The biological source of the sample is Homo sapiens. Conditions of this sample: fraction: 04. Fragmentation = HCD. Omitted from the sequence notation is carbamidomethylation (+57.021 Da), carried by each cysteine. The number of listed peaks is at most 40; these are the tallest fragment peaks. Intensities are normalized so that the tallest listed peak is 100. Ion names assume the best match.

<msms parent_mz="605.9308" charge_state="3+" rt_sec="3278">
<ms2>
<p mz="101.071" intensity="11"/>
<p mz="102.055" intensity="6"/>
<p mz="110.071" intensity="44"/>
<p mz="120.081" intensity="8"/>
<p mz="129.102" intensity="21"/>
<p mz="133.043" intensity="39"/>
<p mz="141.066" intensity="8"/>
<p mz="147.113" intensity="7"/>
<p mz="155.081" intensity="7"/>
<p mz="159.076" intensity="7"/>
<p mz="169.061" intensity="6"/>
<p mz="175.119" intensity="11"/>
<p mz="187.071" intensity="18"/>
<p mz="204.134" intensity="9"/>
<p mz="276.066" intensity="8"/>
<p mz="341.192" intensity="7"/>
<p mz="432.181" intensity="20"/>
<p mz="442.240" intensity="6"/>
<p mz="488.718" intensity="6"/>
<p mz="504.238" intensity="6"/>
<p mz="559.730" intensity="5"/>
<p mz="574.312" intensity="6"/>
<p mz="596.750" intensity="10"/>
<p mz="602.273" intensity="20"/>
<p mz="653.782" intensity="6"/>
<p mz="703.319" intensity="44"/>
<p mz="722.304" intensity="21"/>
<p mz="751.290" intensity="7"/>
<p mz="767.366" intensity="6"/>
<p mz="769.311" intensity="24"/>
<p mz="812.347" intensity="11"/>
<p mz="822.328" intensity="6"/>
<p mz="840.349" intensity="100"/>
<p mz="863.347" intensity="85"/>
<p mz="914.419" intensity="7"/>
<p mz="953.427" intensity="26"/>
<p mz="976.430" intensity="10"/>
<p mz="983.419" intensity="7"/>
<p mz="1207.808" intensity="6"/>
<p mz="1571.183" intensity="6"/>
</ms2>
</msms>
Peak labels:
m/z 102.055: imm E
m/z 110.071: imm H
m/z 129.102: y1-H2O+
m/z 133.043: imm C(cam)
m/z 147.113: y1+
m/z 159.076: a2+
m/z 169.061: b2-H2O+
m/z 187.071: b2+
m/z 204.134: y2+
m/z 341.192: y3+
m/z 432.181: y7++
m/z 442.240: y4+
m/z 488.718: y8++
m/z 602.273: y5+
m/z 653.782: y12++
m/z 703.319: y6+
m/z 722.304: y13++
m/z 751.290: b8-H2O+
m/z 769.311: b8+
m/z 812.347: a9+
m/z 822.328: b9-H2O+
m/z 840.349: b9+
m/z 863.347: y7+
m/z 953.427: b10+
m/z 976.430: y8+
Rank 1: GESVHDSGAICTCTHGK, 99%
Modified residues: only the fixed ones; Chemical formula: C71H114N24O28S2; Monoisotopic mass: 1814.7676 Da; Precursor mass error: +1.6 ppm; Share of listed intensity explained: 83%; Backbone bonds with an ion: 12 of 16; Protein: Mucin-5AC (MUC5AC, P98088); Species: Homo sapiens; Order taken from the database: G1-E2, S3-V4, D6-G8